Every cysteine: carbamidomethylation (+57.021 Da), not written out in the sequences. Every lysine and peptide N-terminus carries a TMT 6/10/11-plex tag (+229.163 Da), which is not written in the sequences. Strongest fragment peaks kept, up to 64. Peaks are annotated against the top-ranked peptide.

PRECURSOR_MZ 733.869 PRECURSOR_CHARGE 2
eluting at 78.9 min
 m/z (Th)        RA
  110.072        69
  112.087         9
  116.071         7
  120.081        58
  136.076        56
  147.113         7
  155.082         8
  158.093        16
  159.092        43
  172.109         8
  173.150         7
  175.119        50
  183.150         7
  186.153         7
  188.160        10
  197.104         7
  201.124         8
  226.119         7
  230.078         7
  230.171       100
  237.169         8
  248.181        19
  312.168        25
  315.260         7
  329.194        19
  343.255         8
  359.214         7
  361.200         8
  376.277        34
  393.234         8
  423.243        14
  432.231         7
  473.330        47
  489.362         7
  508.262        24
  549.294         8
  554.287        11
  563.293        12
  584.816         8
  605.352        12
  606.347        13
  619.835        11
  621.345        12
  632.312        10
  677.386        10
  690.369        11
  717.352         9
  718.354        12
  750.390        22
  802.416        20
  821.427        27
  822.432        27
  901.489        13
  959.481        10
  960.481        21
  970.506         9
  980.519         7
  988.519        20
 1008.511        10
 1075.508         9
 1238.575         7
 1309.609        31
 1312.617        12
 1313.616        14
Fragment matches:
| m/z | ion |
|---|---|
| 175.119 | y1+ |
| 329.194 | y3+ |
| 717.352 | y6+ |
| 959.481 | y8+ |
| 393.234 | b1+ |
| 508.262 | b2+ |
| 621.345 | b3+ |
| 750.390 | b4+ |
| 821.427 | b5+ |
| 158.093 | y1-NH3+ |
| 312.168 | y3-NH3+ |
| 112.087 | immonium R-NH3 |
| 136.076 | immonium Y |
| 159.092 | immonium W |
| 230.171 | cleaved tag |
| 822.432 | b5+ isotope |
ID: YDIEAWMPGR
ID confidence: very strong
Molecular formula: C64[13C]4H100N15[15N]O18S
Intensity explained: 41%
Bond coverage: 7 of 9
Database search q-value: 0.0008
Species: Drosophila melanogaster
Neutral mass: 1465.723 Da
Residues whose order the peaks leave open: W6-M7, P8-G9

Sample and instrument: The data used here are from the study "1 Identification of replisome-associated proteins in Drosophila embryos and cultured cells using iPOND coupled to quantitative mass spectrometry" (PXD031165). Derived from Drosophila melanogaster. Experimental condition: extract: iPOND streptavidin pull-down of EdU-labelled nascent chromatin; multiplexed conditions: EdU pulse and thymidine chase replicates. The proteins had been digested by trypsin. Acquired with HCD fragmentation.